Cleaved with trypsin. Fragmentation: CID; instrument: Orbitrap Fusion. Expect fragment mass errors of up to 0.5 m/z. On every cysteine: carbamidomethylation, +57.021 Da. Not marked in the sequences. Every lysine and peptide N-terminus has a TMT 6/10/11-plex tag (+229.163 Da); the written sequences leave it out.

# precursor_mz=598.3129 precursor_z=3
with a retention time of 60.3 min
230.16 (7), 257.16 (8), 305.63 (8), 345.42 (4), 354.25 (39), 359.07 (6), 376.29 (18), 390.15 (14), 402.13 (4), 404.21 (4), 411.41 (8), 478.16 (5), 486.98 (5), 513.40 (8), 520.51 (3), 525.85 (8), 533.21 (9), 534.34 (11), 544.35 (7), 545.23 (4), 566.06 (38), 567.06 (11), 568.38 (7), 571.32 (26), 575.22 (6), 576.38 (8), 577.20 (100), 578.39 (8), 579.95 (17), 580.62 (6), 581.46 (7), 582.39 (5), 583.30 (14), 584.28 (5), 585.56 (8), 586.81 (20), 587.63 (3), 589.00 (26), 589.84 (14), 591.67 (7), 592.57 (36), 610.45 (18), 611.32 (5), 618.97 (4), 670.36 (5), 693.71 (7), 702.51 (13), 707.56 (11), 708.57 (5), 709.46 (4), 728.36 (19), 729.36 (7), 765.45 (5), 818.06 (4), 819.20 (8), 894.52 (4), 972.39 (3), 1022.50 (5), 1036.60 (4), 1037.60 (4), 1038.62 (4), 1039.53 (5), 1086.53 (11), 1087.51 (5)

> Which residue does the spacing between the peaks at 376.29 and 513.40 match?
The two peaks differ by 137.11; this matches histidine (H), residue mass 137.06.

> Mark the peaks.
577.20 (y8(2+)), 354.25 (y4(2+)), 728.36 (b5), 610.45 (y3), 376.29 (y1), 583.30 (b9-H2O(2+)), 390.15 (b1), 702.51 (y11(2+)), 707.56 (y4), 1086.53 (b8), 533.21 (y7(2+)), 513.40 (y2), 411.41 (y5(2+)), 257.16 (y2(2+)), 729.36 (b5+i), 708.57 (y4+i), 611.32 (y3+i), 1087.51 (b8+i), 972.39 (b7)

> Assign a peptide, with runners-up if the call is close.
- CPPGSPM(+15.99)NPPHK, secure